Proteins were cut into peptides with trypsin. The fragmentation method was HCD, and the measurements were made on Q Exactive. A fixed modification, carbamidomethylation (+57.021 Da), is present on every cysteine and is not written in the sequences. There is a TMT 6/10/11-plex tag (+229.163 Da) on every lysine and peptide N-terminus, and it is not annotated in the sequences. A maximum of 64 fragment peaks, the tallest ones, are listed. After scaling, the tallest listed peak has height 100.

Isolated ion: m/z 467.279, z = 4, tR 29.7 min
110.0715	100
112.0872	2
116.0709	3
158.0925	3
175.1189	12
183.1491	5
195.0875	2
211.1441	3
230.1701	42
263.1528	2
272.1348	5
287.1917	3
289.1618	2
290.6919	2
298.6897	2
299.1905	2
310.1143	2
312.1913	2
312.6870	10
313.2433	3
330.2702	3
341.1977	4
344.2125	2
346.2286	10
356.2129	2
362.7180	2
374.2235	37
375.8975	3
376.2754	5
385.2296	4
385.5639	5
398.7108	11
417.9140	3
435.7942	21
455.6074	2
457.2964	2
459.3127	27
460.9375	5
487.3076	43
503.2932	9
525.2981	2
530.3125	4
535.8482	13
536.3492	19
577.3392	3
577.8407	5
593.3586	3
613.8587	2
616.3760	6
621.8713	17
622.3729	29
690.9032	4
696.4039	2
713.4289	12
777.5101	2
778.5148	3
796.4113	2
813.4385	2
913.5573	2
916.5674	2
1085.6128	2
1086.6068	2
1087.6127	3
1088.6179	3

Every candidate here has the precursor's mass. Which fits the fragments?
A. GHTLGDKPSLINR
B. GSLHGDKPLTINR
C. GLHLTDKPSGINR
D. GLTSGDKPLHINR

Best fit: B
Match counts for b and y ions: 5 for A, 17 for B, 3 for C and 3 for D.

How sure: high
Peak annotations: [(110.0715, "immonium H"), (487.3076, "b3"), (230.1701, "cleaved tag"), (374.2235, "b2"), (459.3127, "a3"), (621.8713, "y9^2"), (535.8482, "y7^2"), (713.4289, "y6"), (175.1189, "y1"), (398.7108, "b6^2"), (346.2286, "a2"), (312.6870, "b4^2"), (503.2932, "y4"), (616.3760, "y5"), (385.5639, "b7^3+i"), (183.1491, "internal PL-CO"), (272.1348, "y2-NH3"), (341.1977, "b5^2"), (530.3125, "internal GDK"), (385.2296, "b7^3"), (287.1917, "b1"), (593.3586, "y8^2"), (211.1441, "internal PL"), (577.3392, "b7^2"), (158.0925, "y1-NH3"), (796.4113, "b6"), (356.2129, "b2-H2O"), (195.0875, "internal HG"), (310.1143, "internal HGD"), (312.1913, "internal PLT"), (112.0872, "immonium R-NH3"), (289.1618, "y2"), (696.4039, "y6-NH3")]